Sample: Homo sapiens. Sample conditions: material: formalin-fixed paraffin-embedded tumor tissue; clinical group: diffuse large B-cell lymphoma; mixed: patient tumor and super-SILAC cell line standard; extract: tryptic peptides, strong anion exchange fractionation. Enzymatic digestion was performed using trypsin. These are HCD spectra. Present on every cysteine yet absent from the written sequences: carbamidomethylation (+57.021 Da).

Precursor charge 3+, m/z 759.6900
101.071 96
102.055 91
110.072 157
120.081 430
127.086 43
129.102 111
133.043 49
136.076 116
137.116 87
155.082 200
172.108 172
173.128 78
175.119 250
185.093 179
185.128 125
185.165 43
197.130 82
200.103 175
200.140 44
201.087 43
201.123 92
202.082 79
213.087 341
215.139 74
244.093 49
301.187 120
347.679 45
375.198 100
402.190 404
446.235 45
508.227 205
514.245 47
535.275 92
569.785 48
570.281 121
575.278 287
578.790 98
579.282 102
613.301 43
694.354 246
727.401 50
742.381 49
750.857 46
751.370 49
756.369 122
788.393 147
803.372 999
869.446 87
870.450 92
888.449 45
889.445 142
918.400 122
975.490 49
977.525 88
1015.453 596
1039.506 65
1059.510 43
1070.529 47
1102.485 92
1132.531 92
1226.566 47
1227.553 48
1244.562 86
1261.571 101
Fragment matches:
  101.07 a1
  102.06 immonium E
  110.07 immonium H
  172.11 a2
  173.13 LS-CO internal
  175.12 y1
  185.09 SP internal
  200.10 b2
  201.09 AE internal
  201.12 LS internal
  202.08 SN internal
  213.09 PD internal
  375.20 y3
  402.19 y7++
  508.23 y9++
  514.25 b5-NH3
  535.28 b10-H2O++
  575.28 y5
  578.79 b11-H2O++
  579.28 b11-NH3++
  756.37 b7-NH3
  803.37 y7
  869.45 b8-NH3
  870.45 b8-NH3 isotope
  918.40 y8
  1015.45 y9
  1070.53 b10-NH3
  1102.49 y10
ID: QAPPHIELSNSSPDPMAEAER as its M+1 isotope (prob. 0.40); or Q(deam)APPHIELSNSSPDPMAEAER (prob. 0.30); or QAPPHIELSN(deam)SSPDPMAEAER (prob. 0.15)
Source protein: PALM2-AKAP2 fusion protein (PALM2AKAP2, Q9Y2D5)
Location: 341-361
Neutral mass: 2276.048 Da (M+1 peak)